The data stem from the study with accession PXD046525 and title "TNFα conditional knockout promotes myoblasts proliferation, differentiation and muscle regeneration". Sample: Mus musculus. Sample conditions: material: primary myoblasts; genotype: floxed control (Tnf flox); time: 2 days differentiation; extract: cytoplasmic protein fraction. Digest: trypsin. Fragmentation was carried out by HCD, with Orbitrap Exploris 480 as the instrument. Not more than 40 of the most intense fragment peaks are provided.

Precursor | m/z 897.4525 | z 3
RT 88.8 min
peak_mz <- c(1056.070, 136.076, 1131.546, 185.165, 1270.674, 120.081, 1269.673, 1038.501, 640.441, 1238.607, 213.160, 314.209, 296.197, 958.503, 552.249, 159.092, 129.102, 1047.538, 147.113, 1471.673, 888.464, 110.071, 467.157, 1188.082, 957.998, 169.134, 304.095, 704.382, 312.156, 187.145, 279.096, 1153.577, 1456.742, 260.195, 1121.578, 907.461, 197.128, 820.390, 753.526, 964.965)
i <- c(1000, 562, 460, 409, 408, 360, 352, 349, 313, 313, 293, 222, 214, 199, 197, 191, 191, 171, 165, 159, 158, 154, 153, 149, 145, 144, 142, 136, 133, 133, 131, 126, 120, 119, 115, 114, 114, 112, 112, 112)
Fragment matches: 147.113 y1, 260.195 y2, 187.145 y3²⁺, 640.441 y6, 753.526 y7, 957.998 y16²⁺, 1056.070 y18²⁺, 279.096 b2, 467.157 b4, 129.102 y1-H2O, 1047.538 y18-NH3²⁺, 304.095 N[Deamidated]MG internal, 312.156 PVD internal, 110.071 imm. H, 120.081 imm. F, 136.076 imm. Y, 958.503 y16²⁺ isotope
Sequence: YN[Deamidated]MGLPVDFDQYNELHLPAVILK, probability 0.90
Modified residues: deamidation on N2
Precursor error: -3.9 ppm
Explained intensity: 46%
Bonds covered: 9 of 22
Protein: Rho GTPase-activating protein 1 (Arhgap1, Q5FWK3)